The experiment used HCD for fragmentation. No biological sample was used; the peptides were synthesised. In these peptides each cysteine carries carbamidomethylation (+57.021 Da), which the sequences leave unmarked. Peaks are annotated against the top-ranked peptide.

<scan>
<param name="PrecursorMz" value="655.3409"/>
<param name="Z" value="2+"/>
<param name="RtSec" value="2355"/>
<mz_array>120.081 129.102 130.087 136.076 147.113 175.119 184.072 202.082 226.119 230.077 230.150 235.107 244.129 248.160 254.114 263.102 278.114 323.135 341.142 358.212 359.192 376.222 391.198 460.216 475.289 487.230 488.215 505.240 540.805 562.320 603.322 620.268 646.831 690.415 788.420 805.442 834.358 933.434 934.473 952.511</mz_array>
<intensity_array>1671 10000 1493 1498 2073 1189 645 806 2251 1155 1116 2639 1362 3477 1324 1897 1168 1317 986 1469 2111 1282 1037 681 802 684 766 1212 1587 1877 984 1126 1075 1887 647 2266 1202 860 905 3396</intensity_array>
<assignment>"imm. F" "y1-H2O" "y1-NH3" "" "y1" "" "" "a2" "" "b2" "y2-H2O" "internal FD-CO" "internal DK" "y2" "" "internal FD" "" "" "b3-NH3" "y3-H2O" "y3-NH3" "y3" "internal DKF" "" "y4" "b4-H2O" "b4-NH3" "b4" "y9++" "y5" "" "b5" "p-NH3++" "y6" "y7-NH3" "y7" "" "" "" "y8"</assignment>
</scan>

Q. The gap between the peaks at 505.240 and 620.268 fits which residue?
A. Spacing 115.028 -> aspartate (D), residue mass 115.027.

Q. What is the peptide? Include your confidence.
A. NDKFDKSVQTK
Confidence: very strong
Lower-ranked matches: none found

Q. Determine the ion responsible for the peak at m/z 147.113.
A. The peak at m/z 147.113 is assigned to y1, which represents the last residue (K), charge 1+.

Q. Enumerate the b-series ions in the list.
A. b2, b4 and b5.

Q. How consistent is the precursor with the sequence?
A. Expected m/z 655.3410; deviation -0.1 ppm.

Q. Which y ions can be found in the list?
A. y1, y2, y3, y4, y5, y6, y7, y8 and y9.